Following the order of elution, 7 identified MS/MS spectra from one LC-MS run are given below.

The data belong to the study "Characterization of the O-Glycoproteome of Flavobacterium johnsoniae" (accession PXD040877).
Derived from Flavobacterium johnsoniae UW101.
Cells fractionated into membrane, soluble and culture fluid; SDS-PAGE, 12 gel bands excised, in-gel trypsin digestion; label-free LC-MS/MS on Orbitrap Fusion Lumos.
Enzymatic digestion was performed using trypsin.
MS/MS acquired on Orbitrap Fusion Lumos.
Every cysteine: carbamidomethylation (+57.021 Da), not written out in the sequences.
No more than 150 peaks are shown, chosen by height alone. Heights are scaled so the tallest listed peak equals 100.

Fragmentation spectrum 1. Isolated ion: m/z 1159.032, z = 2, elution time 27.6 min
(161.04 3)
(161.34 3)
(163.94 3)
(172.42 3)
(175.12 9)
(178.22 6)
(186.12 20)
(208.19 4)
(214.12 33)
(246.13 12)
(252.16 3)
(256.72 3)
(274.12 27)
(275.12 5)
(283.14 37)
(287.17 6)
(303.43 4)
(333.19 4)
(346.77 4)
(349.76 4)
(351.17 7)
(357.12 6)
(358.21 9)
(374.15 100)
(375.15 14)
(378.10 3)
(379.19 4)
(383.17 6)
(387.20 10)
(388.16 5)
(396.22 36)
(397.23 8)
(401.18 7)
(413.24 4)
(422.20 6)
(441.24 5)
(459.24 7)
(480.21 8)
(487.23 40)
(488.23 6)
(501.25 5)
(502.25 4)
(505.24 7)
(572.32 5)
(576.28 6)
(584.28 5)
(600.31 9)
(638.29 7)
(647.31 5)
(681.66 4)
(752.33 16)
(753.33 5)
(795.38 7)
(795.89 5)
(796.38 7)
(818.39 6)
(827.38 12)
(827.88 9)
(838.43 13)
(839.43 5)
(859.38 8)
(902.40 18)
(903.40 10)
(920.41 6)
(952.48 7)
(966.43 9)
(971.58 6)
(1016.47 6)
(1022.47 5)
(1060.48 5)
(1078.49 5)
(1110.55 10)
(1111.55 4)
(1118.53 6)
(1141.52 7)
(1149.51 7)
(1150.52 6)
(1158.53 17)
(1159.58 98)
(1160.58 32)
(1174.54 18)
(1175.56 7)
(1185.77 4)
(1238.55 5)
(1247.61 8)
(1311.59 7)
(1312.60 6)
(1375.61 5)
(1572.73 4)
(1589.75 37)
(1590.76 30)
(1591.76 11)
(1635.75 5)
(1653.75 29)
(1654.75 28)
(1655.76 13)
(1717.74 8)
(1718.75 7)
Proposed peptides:
1) NVCLIPSSAHGTNPASAAM[Oxidation]AGM[Oxidation]K | 90%
Elemental formula: C94H157N29O33S3
Backbone bonds with an ion: 9 of 22
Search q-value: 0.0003
Organism: Flavobacterium johnsoniae
Residues the ladder does not order: N1-V2, P6-A9, G11-N13, P14-M19, G21-K23
Ion assignments: 186.12: a2, 214.12: b2, 283.14: internal NPA, 287.17: y3-CH4SO, 351.17: y3, 357.12: b3-NH3, 358.21: y4-CH4SO, 374.15: b3, 375.15: b3 M+1, 387.20: internal CLI, 422.20: y4, 459.24: a4, 480.21: internal PSSAH, 487.23: b4, 488.23: b4 M+1, 505.24: y5-CH4SO, 572.32: a5, 576.28: y6-CH4SO, 600.31: b5, 827.38: y18-CH4SO²⁺, 827.88: y18-CH4SO²⁺ M+1, 859.38: y18²⁺, 966.43: y10, 1016.47: y11-CH4SO, 1118.53: b11-H2O, 1174.54: y13-CH4SO, 1238.55: y13, 1375.61: y14, 1589.75: b16-NH3, 1590.76: b16-NH3 M+1, 1591.76: b16-NH3 M+2, 1653.75: y18-CH4SO, 1654.75: y18-CH4SO M+1, 1655.76: y18-CH4SO M+2, 1717.74: y18, 1718.75: y18 M+1

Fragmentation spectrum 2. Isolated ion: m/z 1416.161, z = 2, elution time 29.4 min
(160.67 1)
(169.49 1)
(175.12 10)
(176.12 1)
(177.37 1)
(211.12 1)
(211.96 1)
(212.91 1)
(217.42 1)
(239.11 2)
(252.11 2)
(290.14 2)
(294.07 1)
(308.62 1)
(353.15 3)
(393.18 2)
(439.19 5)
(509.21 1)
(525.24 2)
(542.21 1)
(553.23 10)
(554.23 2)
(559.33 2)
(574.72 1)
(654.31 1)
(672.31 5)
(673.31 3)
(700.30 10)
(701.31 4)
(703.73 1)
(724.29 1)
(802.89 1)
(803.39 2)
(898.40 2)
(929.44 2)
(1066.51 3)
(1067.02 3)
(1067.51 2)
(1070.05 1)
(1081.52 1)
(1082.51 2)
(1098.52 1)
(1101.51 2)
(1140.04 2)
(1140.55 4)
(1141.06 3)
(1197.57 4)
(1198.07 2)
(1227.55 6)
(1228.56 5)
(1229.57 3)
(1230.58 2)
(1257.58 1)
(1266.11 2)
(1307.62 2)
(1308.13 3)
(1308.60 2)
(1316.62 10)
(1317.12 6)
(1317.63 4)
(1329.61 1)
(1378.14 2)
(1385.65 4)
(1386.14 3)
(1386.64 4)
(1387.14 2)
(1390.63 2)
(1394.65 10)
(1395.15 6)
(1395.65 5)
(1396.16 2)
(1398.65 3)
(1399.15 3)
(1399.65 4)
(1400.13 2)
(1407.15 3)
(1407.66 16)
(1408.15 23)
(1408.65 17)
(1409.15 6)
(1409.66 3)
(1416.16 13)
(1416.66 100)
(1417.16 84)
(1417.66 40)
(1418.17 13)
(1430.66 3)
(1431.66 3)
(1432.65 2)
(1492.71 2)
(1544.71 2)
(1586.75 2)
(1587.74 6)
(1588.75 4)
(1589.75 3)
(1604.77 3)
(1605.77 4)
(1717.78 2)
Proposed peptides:
1) AETHNFPTTVEPFNGAATGSGGEIRDR | 90%
Elemental formula: C120H183N37O43
Backbone bonds with an ion: 9 of 26
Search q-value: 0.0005
Organism: Flavobacterium johnsoniae
Residues the ladder does not order: A1-H4, P7-T8, T9-V10, P12-E23, I24-R25
Ion assignments: 175.12: y1, 176.12: y1 M+1, 211.12: internal TH-CO, 239.11: internal TH, 252.11: internal HN, 290.14: y2, 353.15: internal THN, 439.19: b4, 525.24: a5, 553.23: b5, 554.23: b5 M+1, 559.33: y4, 672.31: a6, 673.31: a6 M+1, 700.30: b6, 701.31: b6 M+1, 802.89: y16²⁺, 803.39: y16²⁺ M+1, 898.40: b8, 929.44: y9-NH3, 1066.51: y21²⁺, 1067.02: y21²⁺ M+1, 1067.51: y21²⁺ M+2, 1098.52: b10, 1140.04: y22²⁺, 1140.55: y22²⁺ M+1, 1141.06: y22²⁺ M+2, 1227.55: b11, 1228.56: b11 M+1, 1229.57: b11 M+2, 1230.58: b11 M+3, 1307.62: y25-NH3²⁺, 1308.13: y25-NH3²⁺ M+1, 1407.15: precursor-H2O²⁺, 1407.66: precursor-NH3²⁺, 1408.15: precursor-NH3²⁺ M+1, 1408.65: precursor-NH3²⁺ M+2, 1409.15: precursor-NH3²⁺ M+3, 1416.16: precursor²⁺, 1586.75: y16-H2O, 1587.74: y16-NH3, 1588.75: y16-NH3 M+1, 1589.75: y16-NH3 M+2, 1604.77: y16, 1605.77: y16 M+1

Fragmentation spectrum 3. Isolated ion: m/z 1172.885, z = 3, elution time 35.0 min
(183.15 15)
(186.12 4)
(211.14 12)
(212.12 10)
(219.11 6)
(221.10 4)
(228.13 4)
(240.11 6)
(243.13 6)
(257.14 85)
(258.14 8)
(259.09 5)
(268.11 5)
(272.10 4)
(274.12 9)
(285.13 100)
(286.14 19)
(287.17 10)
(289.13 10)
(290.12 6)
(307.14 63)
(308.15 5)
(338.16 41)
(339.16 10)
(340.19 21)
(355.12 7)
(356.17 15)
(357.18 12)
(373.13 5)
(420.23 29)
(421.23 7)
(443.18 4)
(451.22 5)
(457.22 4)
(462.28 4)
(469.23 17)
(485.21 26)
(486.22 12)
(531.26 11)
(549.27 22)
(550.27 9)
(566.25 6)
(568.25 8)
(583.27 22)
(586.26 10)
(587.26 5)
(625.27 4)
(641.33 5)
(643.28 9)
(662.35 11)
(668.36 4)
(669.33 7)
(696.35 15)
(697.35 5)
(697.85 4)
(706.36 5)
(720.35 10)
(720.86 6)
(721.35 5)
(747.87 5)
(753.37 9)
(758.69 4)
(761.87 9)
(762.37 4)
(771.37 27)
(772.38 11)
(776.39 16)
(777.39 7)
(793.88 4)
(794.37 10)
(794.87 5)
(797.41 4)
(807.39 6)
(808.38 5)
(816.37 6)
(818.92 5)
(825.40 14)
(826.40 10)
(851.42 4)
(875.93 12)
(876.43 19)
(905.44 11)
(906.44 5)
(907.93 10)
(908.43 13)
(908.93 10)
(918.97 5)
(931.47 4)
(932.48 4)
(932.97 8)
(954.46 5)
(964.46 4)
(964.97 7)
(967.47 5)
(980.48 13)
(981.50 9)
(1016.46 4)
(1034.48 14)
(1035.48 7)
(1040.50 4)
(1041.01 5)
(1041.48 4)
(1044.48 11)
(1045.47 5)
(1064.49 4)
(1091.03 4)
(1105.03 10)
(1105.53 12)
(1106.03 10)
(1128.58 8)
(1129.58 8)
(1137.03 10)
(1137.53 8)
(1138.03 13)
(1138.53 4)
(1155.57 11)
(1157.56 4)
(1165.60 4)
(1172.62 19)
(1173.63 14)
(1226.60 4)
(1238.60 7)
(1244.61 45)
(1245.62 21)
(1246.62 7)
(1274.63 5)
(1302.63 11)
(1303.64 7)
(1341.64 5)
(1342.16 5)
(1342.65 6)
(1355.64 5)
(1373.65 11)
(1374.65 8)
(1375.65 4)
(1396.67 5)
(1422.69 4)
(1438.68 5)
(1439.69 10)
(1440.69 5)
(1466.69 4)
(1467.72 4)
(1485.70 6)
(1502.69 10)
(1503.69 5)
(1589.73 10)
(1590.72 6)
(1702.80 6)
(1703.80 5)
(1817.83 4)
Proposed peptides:
1) HFAETGKPLFSSHM[Oxidation]IDLSEEPIEENIEICK | 99%
Elemental formula: C154H238N38O52S2
Backbone bonds with an ion: 24 of 29
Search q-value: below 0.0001
Organism: Flavobacterium johnsoniae
Residues the ladder does not order: H1-F2, P8-L9, P21-I22, C29-K30
Ion assignments: 183.15: internal PL-CO, 186.12: internal GK, 211.14: internal PL, 219.11: internal FA, 228.13: internal NI, 243.13: internal IE, 257.14: a2, 258.14: a2 M+1, 259.09: internal EE, 274.12: internal IC, 285.13: b2, 286.14: b2 M+1, 287.17: internal TGK, 289.13: y2-H2O, 290.12: y2-NH3, 307.14: y2, 308.15: y2 M+1, 338.16: b3-H2O, 339.16: internal ENI-H2O, 340.19: internal EPI, 355.12: internal EEN-H2O, 356.17: b3, 357.18: internal ENI, 373.13: internal EEN, 420.23: y3, 421.23: y3 M+1, 443.18: internal SEEP, 457.22: a4, 469.23: internal EEPI, 485.21: b4, 486.22: internal IEEN, 531.26: y4-H2O, 549.27: y4, 550.27: y4 M+1, 568.25: b5-H2O, 583.27: internal PIEEN, 586.26: b5, 587.26: b5 M+1, 625.27: b6-H2O, 643.28: b6, 662.35: y5, 669.33: internal PLFSSH, 696.35: internal PIEENI, 697.35: internal PIEENI M+1, 720.35: b13²⁺, 720.86: b13²⁺ M+1, 721.35: b13²⁺ M+2, 753.37: b7-H2O, 771.37: b7, 772.38: b7 M+1, 776.39: y6, 777.39: y6 M+1, 793.88: b14²⁺, 905.44: y7, 906.44: y7 M+1, 907.93: b16²⁺, 908.43: b16²⁺ M+1, 908.93: b16²⁺ M+2, 964.46: b17²⁺, 964.97: b17²⁺ M+1, 981.50: b9, 1016.46: y8-H2O, 1034.48: y8, 1035.48: y8 M+1, 1128.58: b10, 1129.58: b10 M+1, 1137.03: b20²⁺, 1137.53: b20²⁺ M+1, 1138.03: b20²⁺ M+2, 1138.53: b20²⁺ M+3, 1226.60: y10-H2O, 1244.61: y10, 1245.62: y10 M+1, 1246.62: y10 M+2, 1302.63: b12, 1303.64: b12 M+1, 1355.64: y11-H2O, 1373.65: y11, 1374.65: y11 M+1, 1375.65: y11 M+2, 1439.69: b13, 1440.69: b13 M+1, 1502.69: y12, 1503.69: y12 M+1, 1589.73: y13, 1590.72: y13 M+1, 1702.80: y14, 1703.80: y14 M+1, 1817.83: y15

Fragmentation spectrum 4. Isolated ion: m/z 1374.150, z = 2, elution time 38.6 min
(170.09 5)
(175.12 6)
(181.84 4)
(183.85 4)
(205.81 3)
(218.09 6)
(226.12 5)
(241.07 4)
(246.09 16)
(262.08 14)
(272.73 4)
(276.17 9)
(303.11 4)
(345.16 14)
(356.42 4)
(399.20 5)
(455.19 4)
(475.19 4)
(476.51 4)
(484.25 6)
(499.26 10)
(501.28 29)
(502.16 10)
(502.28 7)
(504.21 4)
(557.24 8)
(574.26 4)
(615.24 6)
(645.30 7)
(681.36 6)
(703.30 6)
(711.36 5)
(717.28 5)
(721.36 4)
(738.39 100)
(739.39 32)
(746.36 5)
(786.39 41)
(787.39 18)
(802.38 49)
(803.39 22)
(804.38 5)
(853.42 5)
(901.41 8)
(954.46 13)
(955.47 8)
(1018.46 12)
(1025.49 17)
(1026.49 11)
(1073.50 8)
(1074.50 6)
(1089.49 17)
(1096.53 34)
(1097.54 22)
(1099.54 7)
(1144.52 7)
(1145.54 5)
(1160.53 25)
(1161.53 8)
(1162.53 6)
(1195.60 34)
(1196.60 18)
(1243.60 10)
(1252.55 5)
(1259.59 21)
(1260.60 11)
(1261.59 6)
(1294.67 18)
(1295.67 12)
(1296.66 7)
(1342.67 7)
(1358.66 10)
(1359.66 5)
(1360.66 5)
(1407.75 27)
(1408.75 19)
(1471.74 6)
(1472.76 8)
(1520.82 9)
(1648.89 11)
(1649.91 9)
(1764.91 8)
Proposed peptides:
1) NMVTGAAQM[Oxidation]DGAILVVAATDGPM[Oxidation]PQTR | 99%
Elemental formula: C113H191N33O40S3
Backbone bonds with an ion: 14 of 26
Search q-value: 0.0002
Organism: Flavobacterium johnsoniae
Residues the ladder does not order: N1-M2, T4-A6, Q8-I13, T19-D20, G21-M23, P24-Q25
Ion assignments: 175.12: y1, 218.09: a2, 246.09: b2, 276.17: y2, 345.16: b3, 484.25: y4-NH3, 501.28: y4, 502.28: y4 M+1, 557.24: b6-NH3, 574.26: b6, 645.30: b7, 681.36: y6-CH4SO, 738.39: y7-CH4SO, 739.39: y7-CH4SO M+1, 802.38: y7, 803.39: y7 M+1, 804.38: y7 M+2, 853.42: y8-CH4SO, 954.46: y9-CH4SO, 955.47: y9-CH4SO M+1, 1018.46: y9, 1025.49: y10-CH4SO, 1026.49: y10-CH4SO M+1, 1089.49: y10, 1096.53: y11-CH4SO, 1097.54: y11-CH4SO M+1, 1160.53: y11, 1161.53: y11 M+1, 1162.53: y11 M+2, 1195.60: y12-CH4SO, 1196.60: y12-CH4SO M+1, 1259.59: y12, 1260.60: y12 M+1, 1261.59: y12 M+2, 1294.67: y13-CH4SO, 1295.67: y13-CH4SO M+1, 1358.66: y13, 1359.66: y13 M+1, 1360.66: y13 M+2, 1407.75: y14-CH4SO, 1408.75: y14-CH4SO M+1, 1471.74: y14, 1648.89: y17-CH4SO

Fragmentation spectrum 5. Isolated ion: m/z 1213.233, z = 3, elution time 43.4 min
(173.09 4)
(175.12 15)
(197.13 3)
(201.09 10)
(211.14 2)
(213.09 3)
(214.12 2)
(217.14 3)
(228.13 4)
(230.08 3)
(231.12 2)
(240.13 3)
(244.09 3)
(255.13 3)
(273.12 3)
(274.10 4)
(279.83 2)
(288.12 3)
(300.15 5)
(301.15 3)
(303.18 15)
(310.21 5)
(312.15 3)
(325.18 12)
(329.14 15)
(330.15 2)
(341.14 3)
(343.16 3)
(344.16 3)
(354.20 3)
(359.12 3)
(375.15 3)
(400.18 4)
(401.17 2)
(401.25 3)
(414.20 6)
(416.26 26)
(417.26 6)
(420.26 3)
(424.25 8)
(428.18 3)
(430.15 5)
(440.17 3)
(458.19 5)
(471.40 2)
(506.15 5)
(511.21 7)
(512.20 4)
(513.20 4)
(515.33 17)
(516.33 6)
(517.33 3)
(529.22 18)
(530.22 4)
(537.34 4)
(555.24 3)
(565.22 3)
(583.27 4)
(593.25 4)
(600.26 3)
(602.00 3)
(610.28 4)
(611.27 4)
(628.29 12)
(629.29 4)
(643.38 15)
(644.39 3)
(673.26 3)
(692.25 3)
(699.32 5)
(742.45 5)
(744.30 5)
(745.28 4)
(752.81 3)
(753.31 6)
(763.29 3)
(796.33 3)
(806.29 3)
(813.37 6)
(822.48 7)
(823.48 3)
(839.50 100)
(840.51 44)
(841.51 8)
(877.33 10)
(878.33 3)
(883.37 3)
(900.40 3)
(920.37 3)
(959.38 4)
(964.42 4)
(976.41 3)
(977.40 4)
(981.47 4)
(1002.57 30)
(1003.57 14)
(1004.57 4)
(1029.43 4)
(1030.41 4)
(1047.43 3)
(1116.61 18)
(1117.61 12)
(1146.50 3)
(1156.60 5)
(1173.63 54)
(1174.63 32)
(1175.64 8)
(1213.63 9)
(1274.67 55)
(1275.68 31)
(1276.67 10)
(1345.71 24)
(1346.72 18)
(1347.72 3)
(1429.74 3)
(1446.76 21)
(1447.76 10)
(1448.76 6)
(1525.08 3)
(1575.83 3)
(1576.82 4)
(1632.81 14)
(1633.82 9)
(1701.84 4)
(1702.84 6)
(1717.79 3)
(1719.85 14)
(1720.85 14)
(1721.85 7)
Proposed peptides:
1) AEVNDVANSVM[Oxidation]DGADAVMLSGETATGNYPVQVIQR | 95%
Elemental formula: C151H245N43O57S2
Backbone bonds with an ion: 24 of 34
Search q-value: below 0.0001
Organism: Flavobacterium johnsoniae
Residues the ladder does not order: A1-E2, V10-M11, D12-L19, G21-E22
Ion assignments: 173.09: a2, 175.12: y1, 197.13: internal PV, 201.09: b2, 214.12: internal VN, 228.13: internal VQ, 230.08: internal ND, 231.12: internal VM, 244.09: internal DGA, 273.12: internal ANS, 274.10: internal SGE, 288.12: internal GET, 300.15: b3, 301.15: internal NSV, 303.18: y2, 325.18: internal PVQ, 329.14: internal VND, 330.15: internal VND M+1, 343.16: internal EVN, 344.16: internal ATGN, 359.12: internal DGAD, 375.15: internal SGET, 400.18: internal NDVA, 414.20: b4, 416.26: y3, 417.26: y3 M+1, 420.26: y7²⁺, 424.25: internal PVQV, 458.19: internal EVND, 511.21: b5-H2O, 512.20: b5-NH3, 515.33: y4, 516.33: y4 M+1, 517.33: y4 M+2, 529.22: b5, 530.22: b5 M+1, 537.34: internal PVQVI, 610.28: b6-H2O, 611.27: b6-NH3, 628.29: b6, 629.29: b6 M+1, 643.38: y5, 644.39: y5 M+1, 699.32: b7, 742.45: y6, 796.33: b8-NH3, 813.37: b8, 822.48: y7-NH3, 823.48: y7-NH3 M+1, 839.50: y7, 840.51: y7 M+1, 841.51: y7 M+2, 883.37: b9-NH3, 900.40: b9, 1002.57: y8, 1003.57: y8 M+1, 1004.57: y8 M+2, 1116.61: y9, 1117.61: y9 M+1, 1146.50: b11, 1156.60: y10-NH3, 1173.63: y10, 1174.63: y10 M+1, 1175.64: y10 M+2, 1274.67: y11, 1275.68: y11 M+1, 1276.67: y11 M+2, 1345.71: y12, 1346.72: y12 M+1, 1347.72: y12 M+2, 1429.74: y13-NH3, 1446.76: y13, 1447.76: y13 M+1, 1448.76: y13 M+2, 1632.81: y15, 1633.82: y15 M+1, 1701.84: y16-H2O, 1702.84: y16-NH3, 1719.85: y16, 1720.85: y16 M+1, 1721.85: y16 M+2

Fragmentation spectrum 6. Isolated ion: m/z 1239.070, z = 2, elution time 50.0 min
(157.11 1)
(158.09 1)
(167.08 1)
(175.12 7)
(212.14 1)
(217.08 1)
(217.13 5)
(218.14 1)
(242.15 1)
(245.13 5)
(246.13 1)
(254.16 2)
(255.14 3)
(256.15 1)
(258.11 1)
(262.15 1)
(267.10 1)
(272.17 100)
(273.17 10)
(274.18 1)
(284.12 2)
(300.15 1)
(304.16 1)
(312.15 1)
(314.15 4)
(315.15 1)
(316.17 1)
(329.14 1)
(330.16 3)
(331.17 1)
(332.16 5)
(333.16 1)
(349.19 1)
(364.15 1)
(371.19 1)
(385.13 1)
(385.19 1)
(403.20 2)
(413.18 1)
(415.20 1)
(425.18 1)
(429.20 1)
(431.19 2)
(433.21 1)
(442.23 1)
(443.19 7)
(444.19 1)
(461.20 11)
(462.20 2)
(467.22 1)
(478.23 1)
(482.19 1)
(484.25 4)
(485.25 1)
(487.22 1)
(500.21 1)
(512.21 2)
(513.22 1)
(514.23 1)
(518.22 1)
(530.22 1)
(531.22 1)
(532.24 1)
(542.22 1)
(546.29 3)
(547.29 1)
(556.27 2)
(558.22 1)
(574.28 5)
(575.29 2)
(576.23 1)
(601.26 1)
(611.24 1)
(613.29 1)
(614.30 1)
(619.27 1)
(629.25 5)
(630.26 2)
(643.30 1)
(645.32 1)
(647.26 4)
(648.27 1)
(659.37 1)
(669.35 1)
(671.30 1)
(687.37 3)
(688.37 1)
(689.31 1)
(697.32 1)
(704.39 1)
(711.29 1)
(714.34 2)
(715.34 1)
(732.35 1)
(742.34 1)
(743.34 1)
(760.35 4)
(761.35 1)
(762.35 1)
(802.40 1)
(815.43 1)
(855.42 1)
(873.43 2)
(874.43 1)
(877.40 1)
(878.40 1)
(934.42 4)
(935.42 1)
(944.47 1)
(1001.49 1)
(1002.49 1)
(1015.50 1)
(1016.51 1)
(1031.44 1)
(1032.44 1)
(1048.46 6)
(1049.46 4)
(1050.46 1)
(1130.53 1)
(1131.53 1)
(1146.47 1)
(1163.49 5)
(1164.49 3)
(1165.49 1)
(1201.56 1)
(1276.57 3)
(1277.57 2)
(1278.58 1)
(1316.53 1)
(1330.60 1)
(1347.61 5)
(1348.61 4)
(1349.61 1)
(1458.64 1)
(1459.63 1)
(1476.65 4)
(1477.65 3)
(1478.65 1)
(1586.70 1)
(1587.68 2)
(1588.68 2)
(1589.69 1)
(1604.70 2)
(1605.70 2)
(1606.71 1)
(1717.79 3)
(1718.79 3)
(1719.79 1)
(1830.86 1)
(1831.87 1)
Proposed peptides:
1) DAPFSEILQEAIDNGYTEPDPR | 99%
Elemental formula: C108H161N27O40
Backbone bonds with an ion: 18 of 21
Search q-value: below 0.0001
Organism: Flavobacterium johnsoniae
Residues the ladder does not order: D1-P3, P19-D20
Ion assignments: 157.11: y1-H2O, 158.09: y1-NH3, 175.12: y1, 217.08: internal SE, 217.13: internal PF-CO, 218.14: internal PF-CO M+1, 242.15: internal LQ, 245.13: internal PF, 246.13: internal PF M+1, 254.16: y2-H2O, 255.14: y2-NH3, 256.15: y2-NH3 M+1, 258.11: internal QE, 272.17: y2, 273.17: y2 M+1, 274.18: y2 M+2, 284.12: b3, 300.15: internal AID, 312.15: internal SEI-H2O, 314.15: internal PFS-H2O, 315.15: internal PFS-H2O M+1, 316.17: internal APF, 329.14: internal QEA, 330.16: internal SEI, 331.17: internal SEI M+1, 332.16: internal PFS, 333.16: internal PFS M+1, 364.15: internal FSE, 371.19: internal LQE, 403.20: a4, 413.18: b4-H2O, 429.20: internal EAID, 431.19: b4, 442.23: internal LQEA, 461.20: internal PFSE, 462.20: internal PFSE M+1, 467.22: y4-NH3, 484.25: y4, 485.25: y4 M+1, 500.21: b5-H2O, 518.22: b5, 574.28: internal PFSEI, 575.29: internal PFSEI M+1, 613.29: y5, 614.30: y5 M+1, 619.27: a6, 629.25: b6-H2O, 630.26: b6-H2O M+1, 647.26: b6, 648.27: b6 M+1, 687.37: internal PFSEIL, 688.37: internal PFSEIL M+1, 697.32: y6-NH3, 714.34: y6, 715.34: y6 M+1, 732.35: a7, 742.34: b7-H2O, 743.34: b7-H2O M+1, 760.35: b7, 761.35: b7 M+1, 762.35: b7 M+2, 855.42: b8-H2O, 873.43: b8, 874.43: b8 M+1, 877.40: y7, 878.40: y7 M+1, 934.42: y8, 935.42: y8 M+1, 1001.49: b9, 1002.49: b9 M+1, 1031.44: y9-NH3, 1032.44: y9-NH3 M+1, 1048.46: y9, 1049.46: y9 M+1, 1050.46: y9 M+2, 1130.53: b10, 1131.53: b10 M+1, 1146.47: y10-NH3, 1163.49: y10, 1164.49: y10 M+1, 1165.49: y10 M+2, 1201.56: b11, 1276.57: y11, 1277.57: y11 M+1, 1278.58: y11 M+2, 1347.61: y12, 1348.61: y12 M+1, 1349.61: y12 M+2, 1458.64: y13-H2O, 1459.63: y13-NH3, 1476.65: y13, 1477.65: y13 M+1, 1478.65: y13 M+2, 1586.70: y14-H2O, 1587.68: y14-NH3, 1588.68: y14-NH3 M+1, 1589.69: y14-NH3 M+2, 1604.70: y14, 1605.70: y14 M+1, 1606.71: y14 M+2, 1717.79: y15, 1718.79: y15 M+1, 1719.79: y15 M+2

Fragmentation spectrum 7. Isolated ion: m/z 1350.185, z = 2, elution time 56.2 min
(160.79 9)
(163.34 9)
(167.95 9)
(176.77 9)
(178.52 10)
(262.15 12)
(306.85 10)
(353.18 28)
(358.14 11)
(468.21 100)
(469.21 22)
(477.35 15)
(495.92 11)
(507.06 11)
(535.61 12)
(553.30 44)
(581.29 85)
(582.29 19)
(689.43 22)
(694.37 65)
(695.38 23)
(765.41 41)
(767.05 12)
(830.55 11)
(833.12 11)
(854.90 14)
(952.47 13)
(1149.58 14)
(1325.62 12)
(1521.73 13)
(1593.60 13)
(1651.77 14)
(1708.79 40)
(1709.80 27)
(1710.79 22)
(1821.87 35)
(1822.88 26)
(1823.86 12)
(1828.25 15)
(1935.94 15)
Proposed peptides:
1) [Gln->pyro-Glu]-QLQDIIAILGMEELSEEDKLSVSR | 90%
Elemental formula: C116H195N29O42S
Backbone bonds with an ion: 11 of 23
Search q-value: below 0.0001
Organism: Flavobacterium johnsoniae
Residues the ladder does not order: Q1-Q3, M11-L14, S15-D18, K19-V22, S23-R24
Ion assignments: 262.15: y2, 353.18: b3, 468.21: b4, 469.21: b4 M+1, 553.30: a5, 581.29: b5, 582.29: b5 M+1, 689.43: y6, 694.37: b6, 695.38: b6 M+1, 765.41: b7, 854.90: y15²⁺, 1149.58: y10, 1651.77: y14, 1708.79: y15, 1709.80: y15 M+1, 1821.87: y16, 1822.88: y16 M+1